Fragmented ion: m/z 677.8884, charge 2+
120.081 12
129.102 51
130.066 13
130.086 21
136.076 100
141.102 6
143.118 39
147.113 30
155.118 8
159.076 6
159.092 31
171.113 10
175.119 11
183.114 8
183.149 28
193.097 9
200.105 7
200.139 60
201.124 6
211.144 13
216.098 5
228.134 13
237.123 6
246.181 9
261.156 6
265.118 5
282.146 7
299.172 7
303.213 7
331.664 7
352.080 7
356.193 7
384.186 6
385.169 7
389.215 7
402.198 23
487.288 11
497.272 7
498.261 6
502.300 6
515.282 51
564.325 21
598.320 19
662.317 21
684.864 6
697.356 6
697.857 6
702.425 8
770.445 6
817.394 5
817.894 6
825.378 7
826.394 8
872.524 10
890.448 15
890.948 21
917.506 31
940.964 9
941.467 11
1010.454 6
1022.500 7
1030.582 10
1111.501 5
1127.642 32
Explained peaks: 147.113 -> y1+ +K; 261.156 -> y2+ +N; 389.215 -> y3+ +Q; 502.300 -> y4+ +I; 917.506 -> y8+; 1030.582 -> y9+ +L; 1127.642 -> y10+ +P; 564.325 -> y10++; 228.134 -> b2+ +NI; 129.102 -> y1-H2O+; 130.086 -> y1-NH3+; 200.139 -> a2+; 356.193 -> int IQN
Sequences that fit:
- NIPLSQSLIQNK (prob. 99%)
Modified residues: none
Molecular formula: C59H103N17O19
Error: +0.5 ppm
Intensity explained: 31%
Backbone bonds with an ion: 7 of 11
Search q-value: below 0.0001
Taxon: Homo sapiens

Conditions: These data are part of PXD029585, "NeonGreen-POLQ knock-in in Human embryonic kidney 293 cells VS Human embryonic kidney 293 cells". The specimen is from Homo sapiens. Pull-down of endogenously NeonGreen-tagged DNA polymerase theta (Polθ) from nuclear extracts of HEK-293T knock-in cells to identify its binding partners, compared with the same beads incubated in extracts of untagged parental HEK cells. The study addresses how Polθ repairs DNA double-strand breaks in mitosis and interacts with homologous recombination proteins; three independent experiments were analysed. Experimental condition: strain: HEK-293T; material: nuclear extract; extract: mNeonGreen-Trap immunoprecipitation. The peptides result from digestion with trypsin. Acquisition details: instrument Orbitrap Exploris 480, fragmentation HCD.